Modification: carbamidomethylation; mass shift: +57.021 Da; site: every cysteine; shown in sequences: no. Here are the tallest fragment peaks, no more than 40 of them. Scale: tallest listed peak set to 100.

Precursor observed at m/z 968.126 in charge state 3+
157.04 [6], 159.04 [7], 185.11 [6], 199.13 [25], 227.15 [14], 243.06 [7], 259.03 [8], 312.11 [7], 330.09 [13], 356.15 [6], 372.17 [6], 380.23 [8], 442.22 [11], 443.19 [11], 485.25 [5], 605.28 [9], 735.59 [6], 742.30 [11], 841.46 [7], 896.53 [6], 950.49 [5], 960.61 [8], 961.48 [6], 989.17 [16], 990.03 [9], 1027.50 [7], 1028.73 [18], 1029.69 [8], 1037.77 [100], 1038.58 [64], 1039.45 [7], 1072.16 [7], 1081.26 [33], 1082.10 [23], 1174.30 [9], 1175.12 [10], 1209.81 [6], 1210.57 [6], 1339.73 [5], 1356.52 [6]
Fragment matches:
* 159.04 = immonium W
* 199.13 = a2
* 227.15 = b2
* 356.15 = b3
* 442.22 = y4
* 485.25 = b4
* 605.28 = y5
* 742.30 = y6
* 841.46 = y7
* 989.17 = y18^2
* 1027.50 = y9
* 1028.73 = y19-H2O^2
* 1037.77 = y19^2
* 1081.26 = y20^2 or b20^2
* 1174.30 = y21^2
* 1209.81 = y22^2
* 1356.52 = y12
Rank 1: LIEEAWSPPAEGEHSLEGEVHYSAEK[Label:13C(6)15N(2)]
How sure: 99%
Share of listed intensity explained: 55%
Protein's organism: Homo sapiens
Order not shown by the fragments: W6-S7, P9-H14, S15-E17, G18-E19, S23-K26

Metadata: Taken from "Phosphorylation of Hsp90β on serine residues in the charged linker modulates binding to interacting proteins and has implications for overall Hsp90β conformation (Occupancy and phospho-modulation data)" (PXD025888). Material from Homo sapiens was analysed. Instrument used: Orbitrap Fusion. MS2 resolution: low (0.5 m/z tolerance).